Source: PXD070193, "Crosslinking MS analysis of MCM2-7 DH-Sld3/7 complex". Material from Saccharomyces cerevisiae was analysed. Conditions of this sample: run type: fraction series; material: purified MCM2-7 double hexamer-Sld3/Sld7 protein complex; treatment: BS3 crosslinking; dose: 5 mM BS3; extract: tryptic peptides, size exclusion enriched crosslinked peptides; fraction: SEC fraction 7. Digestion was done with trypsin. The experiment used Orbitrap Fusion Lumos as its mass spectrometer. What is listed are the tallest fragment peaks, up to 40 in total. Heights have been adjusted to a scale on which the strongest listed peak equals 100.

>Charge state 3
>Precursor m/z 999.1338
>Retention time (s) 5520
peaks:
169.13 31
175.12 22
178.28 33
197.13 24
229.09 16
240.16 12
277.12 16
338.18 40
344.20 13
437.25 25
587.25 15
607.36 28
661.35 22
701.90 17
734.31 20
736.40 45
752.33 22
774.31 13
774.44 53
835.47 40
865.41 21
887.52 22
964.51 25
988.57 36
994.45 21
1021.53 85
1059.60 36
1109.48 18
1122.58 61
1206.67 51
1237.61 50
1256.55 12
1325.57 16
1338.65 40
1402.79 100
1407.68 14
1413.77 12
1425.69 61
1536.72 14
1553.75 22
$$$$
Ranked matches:
- EAFEQFLEDFSVQSTDTGEVEK[+42.0106]VYR, 0.90
PTMs: acetylation on K22; Formula: C133H195N31O48; Explained intensity: 60%; Cleavages seen: 18 of 24; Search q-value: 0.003; Source protein: DNA replication licensing factor MCM6 (MCM6, P53091); Residues: 113-137; Protein's organism: Saccharomyces cerevisiae; Measured neutral mass: 2994.380 Da; Residues whose order the peaks leave open: E1-F6, S11-V12
Peak assignments: 175.12 -> y1; 338.18 -> y2; 437.25 -> y3; 607.36 -> y4; 736.40 -> y5; 835.47 -> y6; 964.51 -> y7; 1021.53 -> y8; 1122.58 -> y9; 1237.61 -> y10; 1338.65 -> y11; 1425.69 -> y12; 1553.75 -> y13; 752.33 -> b6; 865.41 -> b7; 994.45 -> b8; 1109.48 -> b9; 1256.55 -> b10; 1407.68 -> y12-H2O; 1536.72 -> y13-NH3; 587.25 -> b5-H2O; 734.31 -> b6-H2O; 1325.57 -> b11-H2O; 277.12 -> internal-FE